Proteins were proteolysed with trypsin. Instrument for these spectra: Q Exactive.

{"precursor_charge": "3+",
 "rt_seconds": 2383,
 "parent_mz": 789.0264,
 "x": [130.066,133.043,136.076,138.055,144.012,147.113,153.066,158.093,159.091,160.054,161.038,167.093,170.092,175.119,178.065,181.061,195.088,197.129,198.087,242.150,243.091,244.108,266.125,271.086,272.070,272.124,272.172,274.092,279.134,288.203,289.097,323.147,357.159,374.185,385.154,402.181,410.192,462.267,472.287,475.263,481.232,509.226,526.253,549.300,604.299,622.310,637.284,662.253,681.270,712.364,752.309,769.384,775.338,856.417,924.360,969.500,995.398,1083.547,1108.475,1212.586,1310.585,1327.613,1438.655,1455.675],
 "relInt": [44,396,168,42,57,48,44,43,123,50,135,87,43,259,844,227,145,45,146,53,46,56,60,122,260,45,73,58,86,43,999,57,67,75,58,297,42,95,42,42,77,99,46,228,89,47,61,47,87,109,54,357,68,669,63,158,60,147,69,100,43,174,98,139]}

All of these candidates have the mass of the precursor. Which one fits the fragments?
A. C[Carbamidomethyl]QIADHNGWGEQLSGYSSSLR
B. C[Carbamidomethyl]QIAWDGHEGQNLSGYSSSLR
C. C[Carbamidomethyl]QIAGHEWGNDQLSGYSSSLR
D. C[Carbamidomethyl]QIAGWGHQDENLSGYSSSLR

Chosen: D (C[Carbamidomethyl]QIAGWGHQDENLSGYSSSLR).

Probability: 0.99
Marked peaks: 175.119: y1, 288.203: y2, 462.267: y4, 549.300: y5, 712.364: y6, 769.384: y7, 856.417: y8, 969.500: y9, 1083.547: y10, 1212.586: y11, 1327.613: y12, 1455.675: y13, 289.097: b2, 402.181: b3, 158.093: y1-NH3, 1310.585: y12-NH3, 1438.655: y13-NH3, 271.086: b2-H2O, 272.070: b2-NH3, 385.154: b3-NH3, 133.043: a1, 374.185: a3, 167.093: GH-CO internal, 195.088: GH internal, 242.150: QI internal, 244.108: GW internal, 266.125: HQ internal, 323.147: GHQ internal, 509.226: WGHQ internal, 136.076: Imm-Y, 159.091: Imm-W